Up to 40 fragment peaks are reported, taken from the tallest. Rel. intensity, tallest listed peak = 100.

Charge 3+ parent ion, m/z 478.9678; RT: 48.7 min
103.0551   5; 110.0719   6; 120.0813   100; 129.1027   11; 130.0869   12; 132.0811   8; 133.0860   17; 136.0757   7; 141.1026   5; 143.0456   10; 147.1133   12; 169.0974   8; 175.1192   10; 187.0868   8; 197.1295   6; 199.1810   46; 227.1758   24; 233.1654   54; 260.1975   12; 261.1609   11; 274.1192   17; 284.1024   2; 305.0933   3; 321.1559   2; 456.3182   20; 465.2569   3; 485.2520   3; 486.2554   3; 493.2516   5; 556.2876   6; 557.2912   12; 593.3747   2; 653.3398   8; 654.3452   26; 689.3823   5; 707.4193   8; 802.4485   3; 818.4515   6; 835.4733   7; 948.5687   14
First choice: FILLLQNHPVLK
Conf.: 99%
Not ruled out: none found
Modifications: none
Chemical formula: C70H115N17O15
Error: +4.0 ppm
Explained intensity: 68%
Backbone bonds with an ion: 8 of 11
Source protein: Aspartate-semialdehyde dehydrogenase (SMACR_01246, A0A8S8ZET6)
Protein positions: 22-33
Protein's organism: Sordaria macrospora
Precursor neutral mass: 1433.882 Da
Residues the ladder does not order: F1-I2, P9-V10
Fragment matches:
mz,ion
147.1133,y1
260.1975,y2
456.3182,y4
593.3747,y5
707.4193,y6
835.4733,y7
948.5687,y8
261.1609,b2
129.1027,y1-H2O
130.0869,y1-NH3
818.4515,y7-NH3
233.1654,a2
197.1295,internal PV
199.1810,internal IL-CO
227.1758,internal IL
493.2516,internal LQNH
110.0719,imm(H)
120.0813,imm(F)

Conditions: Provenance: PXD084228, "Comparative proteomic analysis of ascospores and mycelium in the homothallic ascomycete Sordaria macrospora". Organism: Sordaria macrospora. Cleavage enzyme: trypsin. Fragmentation was carried out by HCD, with Q Exactive HF as the instrument.